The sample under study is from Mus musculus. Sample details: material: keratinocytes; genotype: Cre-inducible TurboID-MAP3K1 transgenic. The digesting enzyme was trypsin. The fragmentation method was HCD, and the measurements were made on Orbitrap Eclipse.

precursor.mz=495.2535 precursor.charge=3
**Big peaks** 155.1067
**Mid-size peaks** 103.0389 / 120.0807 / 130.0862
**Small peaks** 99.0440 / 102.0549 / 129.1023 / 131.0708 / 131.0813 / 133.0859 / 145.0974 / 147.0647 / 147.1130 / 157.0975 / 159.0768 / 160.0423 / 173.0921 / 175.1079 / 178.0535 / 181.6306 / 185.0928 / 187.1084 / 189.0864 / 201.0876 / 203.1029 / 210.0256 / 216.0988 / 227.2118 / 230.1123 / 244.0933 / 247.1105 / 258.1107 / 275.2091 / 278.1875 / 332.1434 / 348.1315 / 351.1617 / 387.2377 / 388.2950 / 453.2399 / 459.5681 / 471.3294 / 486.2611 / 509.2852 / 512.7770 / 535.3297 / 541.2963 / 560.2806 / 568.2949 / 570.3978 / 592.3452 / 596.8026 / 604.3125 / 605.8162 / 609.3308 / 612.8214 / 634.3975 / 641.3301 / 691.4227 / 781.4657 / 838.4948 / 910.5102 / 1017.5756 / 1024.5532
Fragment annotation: 130.0862: y1-NH3 | 120.0807: imm. F | 175.1079: a2 | 129.1023: y1-H2O | 634.3975: y5 | 535.3297: y4 | 781.4657: y6 | 203.1029: b2 | 147.1130: y1 | 275.2091: y2 | 388.2950: y3 | 910.5102: y7 | 570.3978: y5-CH4SO | 605.8162: y9++ | 471.3294: y4-CH4SO | 641.3301: y10++ | 1024.5532: y8 | 609.3308: y10-CH4SO++ | 102.0549: imm. E | 185.0928: b2-H2O | 596.8026: y9-H2O++ | 512.7770: y8++
Peptide matches:
1) TTAE[Carbamidomethyl]NEFVM[Oxidation]LKK (confidence 0.90)
Elemental formula: C64H106N16O22S | Calculated monoisotopic mass: 1482.7388 Da | Neutral mass: 1482.739 Da